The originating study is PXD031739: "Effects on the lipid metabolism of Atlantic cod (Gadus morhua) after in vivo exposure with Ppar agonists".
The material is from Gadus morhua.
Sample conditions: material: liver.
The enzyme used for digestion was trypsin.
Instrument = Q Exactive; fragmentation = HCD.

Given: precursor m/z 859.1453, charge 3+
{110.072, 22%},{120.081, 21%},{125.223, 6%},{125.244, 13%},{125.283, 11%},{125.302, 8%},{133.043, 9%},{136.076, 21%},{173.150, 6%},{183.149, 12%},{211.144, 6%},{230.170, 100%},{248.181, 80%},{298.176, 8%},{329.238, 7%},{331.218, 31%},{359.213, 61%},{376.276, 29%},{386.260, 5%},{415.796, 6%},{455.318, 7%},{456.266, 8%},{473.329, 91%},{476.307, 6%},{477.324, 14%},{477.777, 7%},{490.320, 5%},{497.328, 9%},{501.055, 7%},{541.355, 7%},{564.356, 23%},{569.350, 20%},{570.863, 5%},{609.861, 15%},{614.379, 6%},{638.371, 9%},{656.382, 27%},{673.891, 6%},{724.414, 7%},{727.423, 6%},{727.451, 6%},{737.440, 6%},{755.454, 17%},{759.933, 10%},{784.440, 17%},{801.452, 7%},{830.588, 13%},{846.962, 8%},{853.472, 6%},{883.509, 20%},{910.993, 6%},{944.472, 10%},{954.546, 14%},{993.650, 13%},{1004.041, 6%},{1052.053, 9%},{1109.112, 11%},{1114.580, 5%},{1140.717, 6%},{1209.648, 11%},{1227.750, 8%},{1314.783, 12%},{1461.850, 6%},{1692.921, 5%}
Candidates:
1. [TMT6plex]-EPISVQAC[Carbamidomethyl]FSSFYK[TMT6plex]PK[TMT6plex] - near certain, 99%
Molecular formula: C111[13C]12H190N23[15N]3O31S | Precursor mass error: +0.6 ppm | Cleavages seen: 15 of 15 | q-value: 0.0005 | Source protein: 2',3'-cyclic-nucleotide 3'-phosphodiesterase (cnp, A0A8C5CQI3) | Observed mass: 2574.414 Da
Annotation:
imm F	120.081
imm C(cam)	133.043
imm Y	136.076
internal PI-CO	183.149
internal PI	211.144
intact tag	230.170
internal PIS	298.176
a1	331.218
b1	359.213
y1	376.276
y3++	415.796
y2-H2O	455.318
b2	456.266
y2	473.329
y4++	497.328
a3	541.355
b3	569.350
y5++	570.863
y6++	614.379
b4-H2O	638.371
b4	656.382
a5	727.451
b5-H2O	737.440
b5	755.454
y3	830.588
y10++	846.962
prec-NH3+++	853.472
b6	883.509
y11++	910.993
b7	954.546
y4	993.650
y13++	1004.041
b14++	1052.053
y15++	1109.112
b8	1114.580
y5	1140.717
y6	1227.750
y7	1314.783
y8	1461.850
y10	1692.921